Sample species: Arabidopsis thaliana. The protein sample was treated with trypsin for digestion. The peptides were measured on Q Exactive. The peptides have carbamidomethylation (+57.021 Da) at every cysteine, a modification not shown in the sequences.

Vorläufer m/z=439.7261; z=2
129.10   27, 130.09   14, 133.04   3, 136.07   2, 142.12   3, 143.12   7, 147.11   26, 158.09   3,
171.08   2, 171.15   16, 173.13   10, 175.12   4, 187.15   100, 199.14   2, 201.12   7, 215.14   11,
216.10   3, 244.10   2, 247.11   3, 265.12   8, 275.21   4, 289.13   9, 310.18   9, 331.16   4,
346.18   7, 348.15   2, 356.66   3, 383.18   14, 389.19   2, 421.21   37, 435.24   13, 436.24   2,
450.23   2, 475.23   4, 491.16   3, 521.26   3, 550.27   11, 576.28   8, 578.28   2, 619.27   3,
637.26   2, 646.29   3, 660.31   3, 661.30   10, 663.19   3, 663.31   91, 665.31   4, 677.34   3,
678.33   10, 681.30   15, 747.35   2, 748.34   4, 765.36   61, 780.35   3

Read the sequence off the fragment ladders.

Charge 2+ and m/z 439.7261 put the neutral mass of the precursor at 877.438 Da.

y series, C-terminal end first, starting from the mass of water plus a proton (19.018):
y1 147.11: +128.09 = K
y2 275.21: +128.10 = K
y3 435.24: +160.03 = C(+57.02)
y4 550.27: +115.03 = D
y5 678.33: +128.06 = Q
y6 765.36: +87.03 = S
Between the last y ion and the whole peptide (MH+): 113.08 = L/I

matched_peptide = ISQDCKK; calculated_mass = 877.433 Da. Telling L from I takes more than these masses.

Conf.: 0.99
Annotated peaks: y(1)-H2O 129.10, y(1)-NH3 130.09, imm C(cam) 133.04, y(1) 147.11, a(2) 173.13, b(2) 201.12, y(2) 275.21, y(5)-NH3^2 331.16, y(6)^2 383.18, y(3) 435.24, SQDC internal 491.16, y(4) 550.27, y(5)-NH3 661.30, y(5) 678.33, y(6)-H2O 747.35, y(6)-NH3 748.34, y(6) 765.36